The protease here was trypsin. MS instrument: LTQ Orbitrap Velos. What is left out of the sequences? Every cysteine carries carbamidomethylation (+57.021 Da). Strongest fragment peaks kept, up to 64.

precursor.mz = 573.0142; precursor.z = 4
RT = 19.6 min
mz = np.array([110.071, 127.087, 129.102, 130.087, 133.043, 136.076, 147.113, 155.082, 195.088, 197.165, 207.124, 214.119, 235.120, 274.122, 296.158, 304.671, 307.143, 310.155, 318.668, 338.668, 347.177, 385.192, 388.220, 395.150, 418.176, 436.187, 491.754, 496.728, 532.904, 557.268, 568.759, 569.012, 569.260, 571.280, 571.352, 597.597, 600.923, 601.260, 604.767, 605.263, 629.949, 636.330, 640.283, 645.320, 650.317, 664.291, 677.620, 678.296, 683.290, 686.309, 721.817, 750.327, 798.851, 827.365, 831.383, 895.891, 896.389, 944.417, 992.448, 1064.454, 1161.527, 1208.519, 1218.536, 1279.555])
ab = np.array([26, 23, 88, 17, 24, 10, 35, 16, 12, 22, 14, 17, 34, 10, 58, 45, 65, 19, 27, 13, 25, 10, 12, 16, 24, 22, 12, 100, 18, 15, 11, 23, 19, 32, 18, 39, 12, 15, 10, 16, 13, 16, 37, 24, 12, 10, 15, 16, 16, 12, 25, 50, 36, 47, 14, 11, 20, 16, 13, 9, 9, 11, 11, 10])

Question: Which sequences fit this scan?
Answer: {"KICPHGPGYATDGRDIDECK": "confident, 99%"}

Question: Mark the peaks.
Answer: y8 2+ = 496.728; y1-H2O = 129.102; y2 = 307.143; y13 2+ = 750.327; y15 2+ = 827.365; y16 3+ = 597.597; y11 2+ = 640.283; y14 2+ = 798.851; y1 = 147.113; int. PH = 235.120; b5 2+ = 318.668; H immonium = 110.071; b6 2+ = 347.177; y12 2+ = 721.817; C(cam) immonium = 133.043; y3-H2O = 418.176; int. GP-CO = 127.087; precursor-NH3 4+ isotope = 569.012; y3 = 436.187; y16 2+ isotope = 896.389; b5-NH3 2+ = 310.155; precursor-NH3 4+ 2nd isotope = 569.260; y14 3+ = 532.904; y1-NH3 = 130.087; y18 3+ = 683.290; y17 2+ = 944.417; b5 = 636.330; int. GP = 155.082; int. CPH = 395.150; int. PH-CO = 207.124; y17 3+ = 629.949; y8 = 992.448; b6-NH3 2+ = 338.668; int. HG = 195.088; y10 = 1208.519; y16 2+ = 895.891; precursor-NH3 4+ = 568.759; Y immonium = 136.076; y10 2+ = 604.767; b3-NH3 = 385.192; y11 = 1279.555; y5 = 664.291; int. IC = 274.122

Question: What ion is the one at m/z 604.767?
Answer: At m/z 604.767 the ion is y10 2+, which denotes the last 10 residues (TDGRDIDECK), charge 2+.

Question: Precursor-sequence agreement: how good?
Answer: Theoretical m/z = 573.0151, thus error = -1.6 ppm.

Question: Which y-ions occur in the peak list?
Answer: y1, y2, y3, y5, y8, y10, y11, y12, y13, y14, y15, y16, y17 and y18.

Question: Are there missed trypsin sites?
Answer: Number missed: 2, directly after K1 and R14.